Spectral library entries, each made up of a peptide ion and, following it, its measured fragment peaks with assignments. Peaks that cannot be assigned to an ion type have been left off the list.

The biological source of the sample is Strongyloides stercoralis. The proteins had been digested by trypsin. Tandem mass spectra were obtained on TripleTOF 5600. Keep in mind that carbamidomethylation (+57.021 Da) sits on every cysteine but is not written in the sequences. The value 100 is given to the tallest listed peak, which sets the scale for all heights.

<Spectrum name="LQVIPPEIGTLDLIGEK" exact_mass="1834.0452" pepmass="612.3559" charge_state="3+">
<ions>
<p Mz="242.152" intensity="100" assignment="b2"/>
<p Mz="276.160" intensity="22" assignment="y2"/>
<p Mz="333.174" intensity="73" assignment="y3"/>
<p Mz="341.223" intensity="98" assignment="b3"/>
<p Mz="387.190" intensity="21" assignment="int GTLD"/>
<p Mz="446.271" intensity="26" assignment="y4"/>
<p Mz="454.302" intensity="61" assignment="b4"/>
<p Mz="551.357" intensity="30" assignment="b5"/>
<p Mz="674.380" intensity="95" assignment="y6"/>
<p Mz="682.380" intensity="36" assignment="y13-H2O²⁺"/>
<p Mz="691.381" intensity="32" assignment="y13²⁺"/>
<p Mz="777.458" intensity="45" assignment="b7"/>
<p Mz="787.467" intensity="53" assignment="y7"/>
<p Mz="927.522" intensity="32" assignment="y9-H2O"/>
<p Mz="945.513" intensity="57" assignment="y9"/>
<p Mz="1058.633" intensity="36" assignment="y10"/>
<p Mz="1284.723" intensity="24" assignment="y12"/>
</ions>
</Spectrum>
Probability correct: 99%

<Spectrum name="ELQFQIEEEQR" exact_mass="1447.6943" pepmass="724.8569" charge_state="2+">
<ions>
<p Mz="101.071" intensity="12" assignment="imm Q"/>
<p Mz="120.079" intensity="4" assignment="imm F"/>
<p Mz="175.121" intensity="6" assignment="y1"/>
<p Mz="215.139" intensity="15" assignment="a2"/>
<p Mz="225.124" intensity="12" assignment="b2-H2O"/>
<p Mz="243.133" intensity="7" assignment="b2"/>
<p Mz="248.139" intensity="4" assignment="int QF-CO"/>
<p Mz="276.136" intensity="13" assignment="int QF"/>
<p Mz="303.177" intensity="18" assignment="y2"/>
<p Mz="353.181" intensity="54" assignment="b3-H2O"/>
<p Mz="354.170" intensity="4" assignment="b3-NH3"/>
<p Mz="371.192" intensity="22" assignment="b3"/>
<p Mz="414.208" intensity="3" assignment="y3-H2O"/>
<p Mz="432.216" intensity="15" assignment="y3"/>
<p Mz="500.245" intensity="14" assignment="b4-H2O"/>
<p Mz="518.260" intensity="6" assignment="b4"/>
<p Mz="561.269" intensity="21" assignment="y4"/>
<p Mz="594.795" intensity="6" assignment="y9-H2O²⁺"/>
<p Mz="628.313" intensity="15" assignment="b5-H2O"/>
<p Mz="629.297" intensity="4" assignment="b5-NH3"/>
<p Mz="646.308" intensity="9" assignment="b5"/>
<p Mz="672.297" intensity="8" assignment="y5-H2O"/>
<p Mz="673.286" intensity="5" assignment="y5-NH3"/>
<p Mz="690.304" intensity="100" assignment="y5"/>
<p Mz="741.400" intensity="8" assignment="b6-H2O"/>
<p Mz="742.380" intensity="3" assignment="b6-NH3"/>
<p Mz="759.409" intensity="5" assignment="b6"/>
<p Mz="803.388" intensity="90" assignment="y6"/>
<p Mz="913.422" intensity="5" assignment="y7-H2O"/>
<p Mz="914.429" intensity="10" assignment="y7-NH3"/>
<p Mz="931.447" intensity="73" assignment="y7"/>
<p Mz="1060.488" intensity="3" assignment="y8-H2O"/>
<p Mz="1078.511" intensity="97" assignment="y8"/>
<p Mz="1188.541" intensity="9" assignment="y9-H2O"/>
<p Mz="1189.568" intensity="7" assignment="y9-NH3"/>
<p Mz="1206.588" intensity="25" assignment="y9"/>
</ions>
</Spectrum>
Probability correct: 99%

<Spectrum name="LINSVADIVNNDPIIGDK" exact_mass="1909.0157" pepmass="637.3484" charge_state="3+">
<ions>
<p Mz="199.182" intensity="27" assignment="a2"/>
<p Mz="211.144" intensity="17" assignment="int PI"/>
<p Mz="227.174" intensity="28" assignment="b2"/>
<p Mz="301.147" intensity="25" assignment="y3-H2O"/>
<p Mz="319.160" intensity="81" assignment="y3"/>
<p Mz="410.246" intensity="23" assignment="b4-H2O"/>
<p Mz="414.231" intensity="14" assignment="y4-H2O"/>
<p Mz="428.249" intensity="15" assignment="b4"/>
<p Mz="432.242" intensity="59" assignment="y4"/>
<p Mz="509.299" intensity="23" assignment="b5-H2O"/>
<p Mz="527.318" intensity="22" assignment="b5"/>
<p Mz="581.334" intensity="21" assignment="b6-NH3"/>
<p Mz="598.359" intensity="14" assignment="b6"/>
<p Mz="642.373" intensity="92" assignment="y6"/>
<p Mz="683.356" intensity="16" assignment="y13-H2O²⁺"/>
<p Mz="695.378" intensity="20" assignment="b7-H2O"/>
<p Mz="696.369" intensity="28" assignment="b7-NH3"/>
<p Mz="713.389" intensity="100" assignment="b7"/>
<p Mz="757.406" intensity="63" assignment="y7"/>
<p Mz="808.472" intensity="17" assignment="b8-H2O"/>
<p Mz="826.463" intensity="72" assignment="b8"/>
<p Mz="842.441" intensity="14" assignment="y16²⁺"/>
<p Mz="854.437" intensity="13" assignment="y8-NH3"/>
<p Mz="871.468" intensity="67" assignment="y8"/>
<p Mz="925.538" intensity="17" assignment="b9"/>
<p Mz="968.476" intensity="61" assignment="y9-NH3"/>
<p Mz="985.494" intensity="18" assignment="y9"/>
<p Mz="1084.566" intensity="51" assignment="y10"/>
<p Mz="1197.652" intensity="13" assignment="y11"/>
</ions>
</Spectrum>
Probability correct: 99%

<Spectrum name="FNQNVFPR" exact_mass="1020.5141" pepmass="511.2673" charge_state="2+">
<ions>
<p Mz="101.071" intensity="5" assignment="imm Q"/>
<p Mz="120.081" intensity="48" assignment="imm F"/>
<p Mz="175.118" intensity="8" assignment="y1"/>
<p Mz="234.128" intensity="8" assignment="a2"/>
<p Mz="243.108" intensity="11" assignment="int NQ"/>
<p Mz="245.091" intensity="21" assignment="b2-NH3"/>
<p Mz="255.147" intensity="11" assignment="y2-NH3"/>
<p Mz="262.118" intensity="28" assignment="b2"/>
<p Mz="272.172" intensity="65" assignment="y2"/>
<p Mz="390.178" intensity="7" assignment="b3"/>
<p Mz="419.240" intensity="78" assignment="y3"/>
<p Mz="487.187" intensity="5" assignment="b4-NH3"/>
<p Mz="518.310" intensity="38" assignment="y4"/>
<p Mz="586.264" intensity="5" assignment="b5-NH3"/>
<p Mz="603.285" intensity="6" assignment="b5"/>
<p Mz="632.354" intensity="65" assignment="y5"/>
<p Mz="733.334" intensity="6" assignment="b6-NH3"/>
<p Mz="743.395" intensity="23" assignment="y6-NH3"/>
<p Mz="760.418" intensity="100" assignment="y6"/>
<p Mz="857.420" intensity="12" assignment="y7-NH3"/>
<p Mz="874.448" intensity="7" assignment="y7"/>
<p Mz="1021.524" intensity="47" assignment="p"/>
</ions>
</Spectrum>
Probability correct: 99%